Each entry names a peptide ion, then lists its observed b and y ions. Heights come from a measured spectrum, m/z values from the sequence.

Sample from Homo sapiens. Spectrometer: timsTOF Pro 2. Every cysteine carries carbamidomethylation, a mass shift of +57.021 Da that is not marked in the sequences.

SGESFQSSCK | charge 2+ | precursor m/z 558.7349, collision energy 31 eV
1. 274.103 448 b3
2. 307.143 112 y2
3. 361.135 288 b4
4. 394.175 296 y3
5. 481.208 695 y4
6. 508.204 559 b5
7. 609.266 999 y5
8. 636.262 368 b6
9. 723.294 96 b7
10. 756.334 384 y6
11. 843.367 567 y7
12. 972.409 328 y8
13. 1029.431 104 y9

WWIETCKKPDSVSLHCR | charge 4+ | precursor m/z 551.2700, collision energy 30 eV
1. 373.166 642 b2
2. 386.200 500 y6++
3. 472.209 892 y3
4. 535.756 999 y9++
5. 585.293 131 y4
6. 615.293 690 b4
7. 615.310 119 b9++
8. 672.325 749 y5
9. 771.393 571 y6
10. 858.425 559 y7
11. 858.911 559 y14++
12. 973.452 297 y8
13. 1008.493 595 y16++
14. 1070.505 678 y9
15. 1486.725 321 y12

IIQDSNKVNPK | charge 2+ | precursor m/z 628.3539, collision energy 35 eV
1. 358.208 638 y3
2. 457.277 156 y4
3. 585.372 999 y5
4. 699.415 120 y6
5. 786.447 301 y7
6. 898.499 132 b8
7. 901.474 337 y8
8. 1029.532 626 y9
9. 1142.616 602 y10

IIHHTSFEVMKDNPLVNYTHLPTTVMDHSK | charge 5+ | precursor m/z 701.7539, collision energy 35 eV
1. 345.190 771 b6++
2. 358.673 999 y6++
3. 364.234 280 b3
4. 371.204 96 y3
5. 418.724 88 b7++
6. 483.246 841 b8++
7. 486.231 447 y4
8. 501.293 333 b4
9. 508.247 403 y9++
10. 532.780 105 b9++
11. 564.790 543 y10++
12. 598.300 438 b10++
13. 602.341 368 b5
14. 617.271 885 y5
15. 633.319 324 y11++
16. 662.348 798 b11++
17. 683.843 570 y12++
18. 689.373 710 b6
19. 716.340 386 y6
20. 719.861 508 b12++
21. 765.375 683 y13++
22. 776.882 614 b13++
23. 817.387 88 y7
24. 822.396 184 y14++
25. 825.409 272 b14++
26. 871.930 184 y15++
27. 881.951 368 b15++
28. 918.435 552 y8
29. 965.484 96 b8
30. 1015.488 245 y9
31. 1034.020 639 y18++
32. 1064.552 114 b9
33. 1120.562 377 b19++
34. 1128.572 421 y10
35. 1155.581 193 y20++
36. 1195.593 272 b10
37. 1265.631 96 y11
38. 1270.635 105 y22++

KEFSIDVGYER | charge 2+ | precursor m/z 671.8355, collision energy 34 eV
1. 467.225 554 y3
2. 492.245 421 b4
3. 524.246 782 y4
4. 605.329 746 b5
5. 623.315 999 y5
6. 720.356 710 b6
7. 738.342 566 y6
8. 851.426 626 y7
9. 876.446 253 b8
10. 938.458 397 y8
11. 1085.526 915 y9
12. 1214.569 277 y10

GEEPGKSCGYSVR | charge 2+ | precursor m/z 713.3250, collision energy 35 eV
1. 316.114 765 b3
2. 361.219 850 y3
3. 581.304 638 y5
4. 685.315 999 b7
5. 741.335 446 y6
6. 828.367 468 y7
7. 1110.536 213 y10

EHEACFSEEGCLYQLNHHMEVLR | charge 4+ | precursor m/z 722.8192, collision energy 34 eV
1. 518.261 552 y8++
2. 627.219 355 b5
3. 647.354 723 y5
4. 720.364 460 y11++
5. 774.288 368 b6
6. 856.922 999 y13++
7. 885.432 131 y14++
8. 921.472 145 y7
9. 1119.405 946 b9
10. 1311.580 657 y21++

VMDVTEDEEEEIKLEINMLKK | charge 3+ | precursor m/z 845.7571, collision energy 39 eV
1. 346.143 611 b3
2. 445.212 398 b4
3. 519.332 342 y4
4. 558.844 462 y9++
5. 633.375 500 y5
6. 746.459 185 y6
7. 774.343 324 b13++
8. 873.471 148 y14++
9. 875.502 231 y7
10. 895.406 111 b15++
11. 919.371 287 b8
12. 930.985 472 y15++
13. 988.586 102 y8
14. 995.506 675 y16++
15. 1046.030 999 y17++
16. 1095.564 204 y18++
17. 1153.078 250 y19++
18. 1218.598 278 y20++

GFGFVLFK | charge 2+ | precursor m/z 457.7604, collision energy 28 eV
1. 205.097 133 b2
2. 262.119 91 b3
3. 294.181 697 y2
4. 407.265 660 y3
5. 409.187 34 b4
6. 506.334 454 y4
7. 653.402 113 y5
8. 710.424 999 y6

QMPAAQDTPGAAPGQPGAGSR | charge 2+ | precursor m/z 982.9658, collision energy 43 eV
1. 499.233 430 b5
2. 544.284 527 y6
3. 672.342 333 y7
4. 729.364 416 y8
5. 826.417 472 y9
6. 843.367 375 b8
7. 897.454 153 y10
8. 968.491 999 y11
9. 1122.565 347 y13
10. 1139.515 319 b12
11. 1223.613 430 y14
12. 1338.640 389 y15
13. 1421.648 486 b15
14. 1466.698 860 y16

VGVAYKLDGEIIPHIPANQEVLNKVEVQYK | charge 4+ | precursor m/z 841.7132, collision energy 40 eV
1. 310.176 324 y2
2. 327.203 310 b4
3. 438.235 742 y3
4. 447.258 526 y7++
5. 490.266 391 b5
6. 504.280 135 y8++
7. 516.772 959 b10++
8. 537.303 567 y4
9. 560.822 661 y9++
10. 573.314 742 b11++
11. 610.356 135 y10++
12. 618.361 594 b6
13. 629.856 594 b12++
14. 666.346 162 y5
15. 674.877 594 y11++
16. 678.382 149 b13++
17. 731.445 446 b7
18. 765.414 135 y6
19. 803.454 297 b15++
20. 846.472 135 b8
21. 879.973 607 y15++
22. 887.499 338 b17++
23. 893.509 661 y7
24. 936.515 432 y16++
25. 1007.552 526 y8
26. 1008.549 135 b19++
27. 1032.536 189 b10
28. 1053.571 135 y18++
29. 1073.071 999 b20++
30. 1120.636 324 y9
31. 1145.620 175 b11
32. 1179.147 175 b22++
33. 1219.704 162 y10
34. 1258.704 338 b12

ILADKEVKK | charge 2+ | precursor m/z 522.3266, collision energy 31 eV
1. 275.208 446 y2
2. 374.276 351 y3
3. 413.239 409 b4
4. 503.319 138 y4
5. 631.414 999 y5
6. 746.441 181 y6
7. 930.562 250 y8

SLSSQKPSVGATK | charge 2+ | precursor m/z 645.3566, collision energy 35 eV
1. 248.160 331 y2
2. 376.219 597 y4
3. 475.287 158 y5
4. 503.246 503 b5
5. 562.320 266 y6
6. 659.372 999 y7
7. 787.467 72 y8
8. 915.526 273 y9
9. 971.516 72 b10
10. 1002.558 266 y10
11. 1089.590 302 y11
12. 1143.600 79 b12

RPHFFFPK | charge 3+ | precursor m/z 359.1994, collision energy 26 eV
1. 244.166 572 y2
2. 254.161 229 b2
3. 391.220 468 b3
4. 391.234 219 y3
5. 538.288 853 b4
6. 538.302 999 y4
7. 685.357 114 b5